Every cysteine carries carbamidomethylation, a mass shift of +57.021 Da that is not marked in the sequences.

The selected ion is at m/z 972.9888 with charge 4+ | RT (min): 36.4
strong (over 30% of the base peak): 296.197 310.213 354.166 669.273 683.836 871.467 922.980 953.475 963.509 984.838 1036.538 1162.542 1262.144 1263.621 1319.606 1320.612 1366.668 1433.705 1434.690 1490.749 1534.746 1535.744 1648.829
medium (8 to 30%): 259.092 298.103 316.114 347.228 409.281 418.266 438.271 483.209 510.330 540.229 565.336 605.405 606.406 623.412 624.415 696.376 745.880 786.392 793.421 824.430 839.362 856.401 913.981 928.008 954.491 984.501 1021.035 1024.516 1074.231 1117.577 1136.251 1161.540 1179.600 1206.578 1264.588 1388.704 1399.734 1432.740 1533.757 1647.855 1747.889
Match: [Gln->pyro-Glu]-QLEEGELGVVERPEPAQIEHSLVPSSAAEQMFALSK (strong)
PTMs: cyclisation to pyroglutamate on the N-terminus
Monoisotopic mass: 3887.9251 Da
Share of listed intensity explained: 39%
Bond coverage: 14 of 35
Source protein: DUF2058 family protein (MXAN_1417, Q1DCE9)
Species: Myxococcus xanthus
Observed mass: 3887.926 Da
Order not fixed by the main ion series: Q1-E3, G8-V9, V10-V23, P24-A27, L34-K36
Identified fragments: 298.103: int(EEG-H2O), 310.213: int(LVP), 316.114: int(EEG), 347.228: y3, 354.166: b3, 418.266: y4, 483.209: b4, 540.229: b5, 565.336: y5, 669.273: b6, 683.836: y13^2+, 696.376: y6, 824.430: y7, 953.475: y8, 984.501: y27^3+, 984.838: y27^3+ isotope, 1024.516: y9, 1036.538: y29^3+, 1074.231: y30^3+, 1136.251: y32^3+, 1262.144: b23^2+, 1366.668: y13, 1388.704: b26-H2O^2+, 1647.855: y16-H2O, 1648.829: y16-NH3

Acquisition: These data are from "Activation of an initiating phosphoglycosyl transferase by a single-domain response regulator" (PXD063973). Organism: Myxococcus xanthus DK 1622. The sample: strain: DK1622 background; material: cells. Enzymatic digestion was performed using trypsin. Fragment spectra were generated by HCD and measured on Orbitrap Exploris 480.